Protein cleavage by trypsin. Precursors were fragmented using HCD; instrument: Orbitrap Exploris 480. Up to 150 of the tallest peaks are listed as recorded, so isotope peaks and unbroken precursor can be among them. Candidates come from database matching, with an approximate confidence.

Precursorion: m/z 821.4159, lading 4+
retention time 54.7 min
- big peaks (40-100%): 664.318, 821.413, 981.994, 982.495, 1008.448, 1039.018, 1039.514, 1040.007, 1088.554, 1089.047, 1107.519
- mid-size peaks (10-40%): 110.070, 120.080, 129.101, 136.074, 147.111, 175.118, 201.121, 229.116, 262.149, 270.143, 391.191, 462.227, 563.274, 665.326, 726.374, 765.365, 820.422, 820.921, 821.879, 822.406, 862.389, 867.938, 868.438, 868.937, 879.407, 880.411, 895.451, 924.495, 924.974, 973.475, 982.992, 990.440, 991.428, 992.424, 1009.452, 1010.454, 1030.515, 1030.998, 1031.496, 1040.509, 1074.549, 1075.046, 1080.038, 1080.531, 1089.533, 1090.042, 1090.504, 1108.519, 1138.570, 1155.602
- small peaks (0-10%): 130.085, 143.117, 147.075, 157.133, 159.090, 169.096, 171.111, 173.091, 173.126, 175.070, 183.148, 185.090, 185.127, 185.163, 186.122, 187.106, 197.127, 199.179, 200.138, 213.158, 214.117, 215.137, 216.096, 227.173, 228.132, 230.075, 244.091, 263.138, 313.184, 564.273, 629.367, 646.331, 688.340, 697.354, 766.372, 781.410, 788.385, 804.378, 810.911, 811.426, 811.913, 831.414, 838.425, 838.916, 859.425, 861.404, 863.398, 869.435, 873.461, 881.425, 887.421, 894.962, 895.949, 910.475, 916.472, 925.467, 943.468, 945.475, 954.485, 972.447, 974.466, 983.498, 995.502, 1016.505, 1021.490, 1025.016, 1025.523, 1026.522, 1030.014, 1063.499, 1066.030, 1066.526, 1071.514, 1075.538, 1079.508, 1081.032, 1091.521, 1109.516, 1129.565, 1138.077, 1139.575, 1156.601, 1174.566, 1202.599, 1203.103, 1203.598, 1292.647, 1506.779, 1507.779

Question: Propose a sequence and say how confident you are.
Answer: SSLGAVQNRLEHTINNLDNVVENTTTAESR
Estimated confidence: 99%
Competing matches: none

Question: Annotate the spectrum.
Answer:
110.070  imm. H
143.117  internal LG-CO
147.075  a2
171.111  internal LG
173.091  internal TA
173.126  internal SL-CO
175.070  b2
175.118  y1
186.122  internal NV-CO
197.127  internal TI-H2O
200.138  internal VQ-CO
201.121  internal SL
214.117  internal NV
215.137  internal TI
216.096  internal NT
228.132  internal VQ
229.116  internal LD
230.075  internal DN
244.091  internal EN
262.149  y2
270.143  b3-H2O
313.184  internal NVV
391.191  y3
462.227  y4
563.274  y5
564.273  y5 iso1
664.318  y6
665.326  y6 iso1
688.340  b13-H2O++
697.354  b13++
765.365  y7
766.372  y7 iso1
810.911  b15++
859.425  b16-NH3++
861.404  y8-H2O
862.389  y8-NH3
863.398  y8-NH3 iso1
867.938  b16++
868.438  b16++ iso1
868.937  b16++ iso2
869.435  b16++ iso3
879.407  y8
880.411  y8 iso1
895.451  b9-H2O
924.495  b17++
973.475  b18-NH3++
981.994  b18++
982.495  b18++ iso1
982.992  b18++ iso2
983.498  b18++ iso3
990.440  y9-H2O
991.428  y9-NH3
992.424  y9-NH3 iso1
1008.448  y9
1009.452  y9 iso1
1010.454  y9 iso2
1030.014  b19-H2O++
1030.515  b19-NH3++
1039.018  b19++
1039.514  b19++ iso1
1040.007  b19++ iso2
1040.509  b19++ iso3
1080.038  b20-NH3++
1080.531  b20-NH3++ iso1
1081.032  b20-NH3++ iso2
1088.554  b20++
1089.047  b20++ iso1
1090.504  y10-NH3
1107.519  y10
1108.519  y10 iso1
1109.516  y10 iso2
1129.565  b21-NH3++
1138.077  b21++
1138.570  b21++ iso1
1155.602  b11
1156.601  b11 iso1
1202.599  b22++
1203.103  b22++ iso1
1203.598  b22++ iso2
1292.647  b12
1506.779  b14
1507.779  b14 iso1

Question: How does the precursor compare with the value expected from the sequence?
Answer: +3.3 ppm, based on a calculated m/z of 821.4132.

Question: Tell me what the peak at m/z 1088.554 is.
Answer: m/z: 1088.554 | Ion: b20++ | Description: the first 20 residues (SSLGAVQNRLEHTINNLDNV), charge 2+